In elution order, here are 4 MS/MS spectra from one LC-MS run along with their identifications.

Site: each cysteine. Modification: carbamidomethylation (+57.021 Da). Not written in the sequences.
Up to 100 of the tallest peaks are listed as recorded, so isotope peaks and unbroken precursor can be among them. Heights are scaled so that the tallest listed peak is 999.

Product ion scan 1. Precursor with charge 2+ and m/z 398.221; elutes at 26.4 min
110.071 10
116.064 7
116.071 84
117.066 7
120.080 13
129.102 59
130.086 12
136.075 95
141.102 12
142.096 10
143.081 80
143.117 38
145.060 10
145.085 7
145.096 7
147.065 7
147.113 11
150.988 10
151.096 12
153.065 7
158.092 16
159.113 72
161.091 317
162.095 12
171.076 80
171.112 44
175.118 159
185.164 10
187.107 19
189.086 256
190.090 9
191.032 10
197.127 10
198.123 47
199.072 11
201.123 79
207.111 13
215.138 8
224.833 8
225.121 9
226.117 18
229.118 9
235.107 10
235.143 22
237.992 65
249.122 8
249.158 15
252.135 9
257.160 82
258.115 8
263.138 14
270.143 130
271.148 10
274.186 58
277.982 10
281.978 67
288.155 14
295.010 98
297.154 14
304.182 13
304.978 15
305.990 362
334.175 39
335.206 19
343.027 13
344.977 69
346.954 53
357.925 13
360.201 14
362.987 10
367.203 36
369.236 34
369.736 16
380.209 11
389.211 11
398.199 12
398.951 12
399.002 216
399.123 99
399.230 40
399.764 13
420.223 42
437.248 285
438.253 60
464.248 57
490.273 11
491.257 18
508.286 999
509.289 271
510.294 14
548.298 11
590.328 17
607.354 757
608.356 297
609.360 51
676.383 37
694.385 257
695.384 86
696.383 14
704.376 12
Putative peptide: TSVAYVR
Est. probability: 99%
Mods: none; Calculated monoisotopic mass: 794.4287 Da; Explained intensity: 70%
Interpreted peaks: y_1 (175.12) | y_2 (274.19) | y_3 (437.25) | y_4 (508.29) | y_5 (607.35) | y_5^2 (304.18) | y_6 (694.39) | b_2 (189.09) | b_3 (288.16) | y_1-17 (158.09) | y_2-17 (257.16) | y_3-17 (420.22) | y_4-18 (490.27) | y_4-17 (491.26) | y_5-17 (590.33) | b_2-18 (171.08) | b_3-18 (270.14) | a_2 (161.09) | parent-18^2 (389.21) | int VA-28 (143.12) | int SV-28 (159.11) | int VA (171.11) | int SV (187.11) | int AY-28 (207.11) | int AY (235.11) | int YV-28 (235.14) | int YV (263.14) | int VAY (334.18) | immonium Y (136.08) | a_2 13C (162.10) | b_2 13C (190.09) | b_3-18 13C (271.15) | y_3 13C (438.25) | y_4 13C (509.29) | y_4 13C2 (510.29) | y_5 13C (608.36) | y_5 13C2 (609.36) | y_6 13C (695.38) | y_6 13C2 (696.38)

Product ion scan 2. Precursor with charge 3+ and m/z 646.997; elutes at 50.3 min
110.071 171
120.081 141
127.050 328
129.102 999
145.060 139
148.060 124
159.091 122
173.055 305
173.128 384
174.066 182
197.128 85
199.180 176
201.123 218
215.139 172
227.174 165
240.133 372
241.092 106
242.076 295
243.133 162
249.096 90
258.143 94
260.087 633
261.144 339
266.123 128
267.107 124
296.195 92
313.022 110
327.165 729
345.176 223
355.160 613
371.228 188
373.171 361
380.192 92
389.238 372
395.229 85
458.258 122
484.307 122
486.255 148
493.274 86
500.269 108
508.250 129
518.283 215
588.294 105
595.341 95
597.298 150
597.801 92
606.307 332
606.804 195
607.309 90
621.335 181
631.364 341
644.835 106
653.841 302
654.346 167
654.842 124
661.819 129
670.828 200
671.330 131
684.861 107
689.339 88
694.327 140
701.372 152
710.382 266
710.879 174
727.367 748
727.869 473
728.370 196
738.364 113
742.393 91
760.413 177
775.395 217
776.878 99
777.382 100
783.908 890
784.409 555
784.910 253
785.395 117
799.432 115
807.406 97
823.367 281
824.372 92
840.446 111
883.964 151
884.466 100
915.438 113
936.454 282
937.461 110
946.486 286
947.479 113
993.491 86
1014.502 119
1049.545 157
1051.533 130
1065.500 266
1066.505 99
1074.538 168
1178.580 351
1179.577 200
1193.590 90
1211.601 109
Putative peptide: GDSLILEHQWELEKLE
Est. probability: 99%
Mods: none; Calculated monoisotopic mass: 1937.9735 Da; Explained intensity: 62%
Interpreted peaks: y_1 (148.06) | y_2 (261.14) | y_3 (389.24) | y_4 (518.28) | y_5 (631.36) | y_6 (760.41) | y_7 (946.49) | y_8 (1074.54) | y_9 (1211.60) | y_9^2 (606.31) | y_10^2 (670.83) | y_11^2 (727.37) | y_12^2 (783.91) | y_13^2 (840.45) | y_14^2 (883.96) | b_2 (173.06) | b_3 (260.09) | b_4 (373.17) | b_5 (486.26) | b_9 (993.49) | y_2-18 (243.13) | y_3-18 (371.23) | y_4-18 (500.27) | y_6-18 (742.39) | y_9-18 (1193.59) | y_9-18^2 (597.30) | y_10-18^2 (661.82) | y_12-17^2 (775.40) | b_3-18 (242.08) | b_4-18 (355.16) | a_2 (145.06) | a_4 (345.18) | a_5 (458.26) | int SL-28 (173.13) | int LI-28 (199.18) | int SL (201.12) | int LI (227.17) | int EK-18 (240.13) | int EH-18 (249.10) | int EK (258.14) | int HQ (266.12) | int EH (267.11) | int LEH (380.19) | int LEKL (484.31) | int ILEH (493.27) | int LEHQ (508.25) | immonium H (110.07) | immonium W (159.09) | y_9-18^2 13C (597.80) | y_9^2 13C (606.80) | y_9^2 13C2 (607.31) | y_10^2 13C (671.33) | y_11^2 13C (727.87) | y_11^2 13C2 (728.37) | y_12^2 13C (784.41) | y_12^2 13C2 (784.91) | y_14^2 13C (884.47)

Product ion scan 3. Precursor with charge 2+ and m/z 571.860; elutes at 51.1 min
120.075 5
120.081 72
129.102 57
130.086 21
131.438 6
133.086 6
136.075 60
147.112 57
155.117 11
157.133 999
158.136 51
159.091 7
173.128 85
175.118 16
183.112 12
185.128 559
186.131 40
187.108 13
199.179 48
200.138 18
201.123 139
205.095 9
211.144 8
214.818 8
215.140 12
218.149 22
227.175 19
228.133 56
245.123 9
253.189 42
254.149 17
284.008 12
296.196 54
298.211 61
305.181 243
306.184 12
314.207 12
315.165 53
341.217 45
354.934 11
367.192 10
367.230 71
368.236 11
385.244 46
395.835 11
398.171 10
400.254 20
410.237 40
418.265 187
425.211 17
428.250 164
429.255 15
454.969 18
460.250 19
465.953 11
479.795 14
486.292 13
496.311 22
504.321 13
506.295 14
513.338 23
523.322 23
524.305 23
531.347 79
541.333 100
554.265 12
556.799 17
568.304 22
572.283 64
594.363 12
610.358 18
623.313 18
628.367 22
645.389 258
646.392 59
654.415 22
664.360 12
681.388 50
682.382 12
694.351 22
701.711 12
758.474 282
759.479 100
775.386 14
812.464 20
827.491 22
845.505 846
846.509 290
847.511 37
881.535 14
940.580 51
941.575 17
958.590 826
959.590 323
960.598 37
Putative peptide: AILSLNIISAK
Est. probability: 99%
Mods: none; Calculated monoisotopic mass: 1141.7071 Da; Explained intensity: 85%
Interpreted peaks: y_1 (147.11) | y_2 (218.15) | y_3 (305.18) | y_4 (418.27) | y_5 (531.35) | y_6 (645.39) | y_7 (758.47) | y_8 (845.51) | y_9 (958.59) | y_9^2 (479.80) | b_2 (185.13) | b_3 (298.21) | b_4 (385.24) | y_1-18 (129.10) | y_1-17 (130.09) | y_2-18 (200.14) | y_2-17 (201.12) | y_4-18 (400.25) | y_5-18 (513.34) | y_6-17 (628.37) | y_8-18 (827.49) | y_9-18 (940.58) | b_4-18 (367.23) | b_6-18 (594.36) | a_2 (157.13) | int IL-28 (199.18) | int IL (227.18) | int LN (228.13) | int ILS-18 (296.20) | int ILS (314.21) | int SLN (315.17) | int LNI (341.22) | int LSLN (428.25) | a_2 13C (158.14) | b_2 13C (186.13) | y_3 13C (306.18) | b_4-18 13C (368.24) | int LSLN 13C (429.26) | y_6 13C (646.39) | y_7 13C (759.48) | y_8 13C (846.51) | y_8 13C2 (847.51) | y_9-18 13C (941.58) | y_9 13C (959.59) | y_9 13C2 (960.60)

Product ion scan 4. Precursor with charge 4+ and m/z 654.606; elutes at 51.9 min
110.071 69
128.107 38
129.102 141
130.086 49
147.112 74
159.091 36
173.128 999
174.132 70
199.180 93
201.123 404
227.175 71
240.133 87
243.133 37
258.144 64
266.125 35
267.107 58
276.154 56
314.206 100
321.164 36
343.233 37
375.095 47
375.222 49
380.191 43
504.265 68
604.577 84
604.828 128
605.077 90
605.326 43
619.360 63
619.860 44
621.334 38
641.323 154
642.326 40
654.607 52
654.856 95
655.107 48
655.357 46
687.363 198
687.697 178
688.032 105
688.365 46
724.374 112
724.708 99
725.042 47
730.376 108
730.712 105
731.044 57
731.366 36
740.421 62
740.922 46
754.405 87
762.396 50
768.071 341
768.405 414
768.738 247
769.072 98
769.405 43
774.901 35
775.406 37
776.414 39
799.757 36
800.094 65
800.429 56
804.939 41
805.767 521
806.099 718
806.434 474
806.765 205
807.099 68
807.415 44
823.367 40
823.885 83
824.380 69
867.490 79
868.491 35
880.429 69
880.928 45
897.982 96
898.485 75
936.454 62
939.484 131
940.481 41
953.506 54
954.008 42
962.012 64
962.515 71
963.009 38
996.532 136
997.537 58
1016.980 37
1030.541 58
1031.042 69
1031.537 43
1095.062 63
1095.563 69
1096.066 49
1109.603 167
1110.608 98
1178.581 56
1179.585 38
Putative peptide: SLILEHQWELEKLELLHEVEK
Est. probability: 99%
Mods: none; Calculated monoisotopic mass: 2614.4007 Da; Explained intensity: 82%
Interpreted peaks: y_1 (147.11) | y_2 (276.15) | y_3 (375.22) | y_4 (504.27) | y_5 (641.32) | y_5^2 (321.16) | y_6 (754.41) | y_7 (867.49) | y_8 (996.53) | y_10^2 (619.36) | y_12^2 (740.42) | y_13^2 (804.94) | y_14^2 (897.98) | y_15^2 (962.01) | y_16^2 (1030.54) | y_16^3 (687.36) | y_17^2 (1095.06) | y_17^3 (730.38) | y_18^3 (768.07) | y_19^3 (805.77) | y_19^4 (604.58) | b_2 (201.12) | b_3 (314.21) | b_15^3 (621.33) | y_1-18 (129.10) | y_1-17 (130.09) | y_2-18 (258.14) | y_15-17^2 (953.51) | a_2 (173.13) | parent^4 (654.61) | int LI-28 (199.18) | int LI (227.18) | int LE (243.13) | int HQ (266.13) | int EH (267.11) | int LEH (380.19) | immonium H (110.07) | immonium W (159.09) | a_2 13C (174.13) | y_19^4 13C (604.83) | y_19^4 13C2 (605.08) | y_19^4 13C3 (605.33) | y_10^2 13C (619.86) | y_5 13C (642.33) | parent^4 13C (654.86) | parent^4 13C2 (655.11) | parent^4 13C3 (655.36) | y_16^3 13C (687.70) | y_16^3 13C2 (688.03) | y_16^3 13C3 (688.37) | y_17^3 13C (730.71) | y_17^3 13C2 (731.04) | y_12^2 13C (740.92) | y_18^3 13C (768.41) | y_18^3 13C2 (768.74) | y_18^3 13C3 (769.07) | y_19^3 13C (806.10) | y_19^3 13C2 (806.43) | y_19^3 13C3 (806.77) | y_7 13C (868.49) | y_14^2 13C (898.49) | y_15-17^2 13C (954.01) | y_15^2 13C (962.52) | y_15^2 13C2 (963.01) | y_8 13C (997.54) | y_16^2 13C (1031.04) | y_16^2 13C2 (1031.54) | y_17^2 13C (1095.56) | y_17^2 13C2 (1096.07)

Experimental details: This sample is of Homo sapiens origin. Dissociation method: HCD.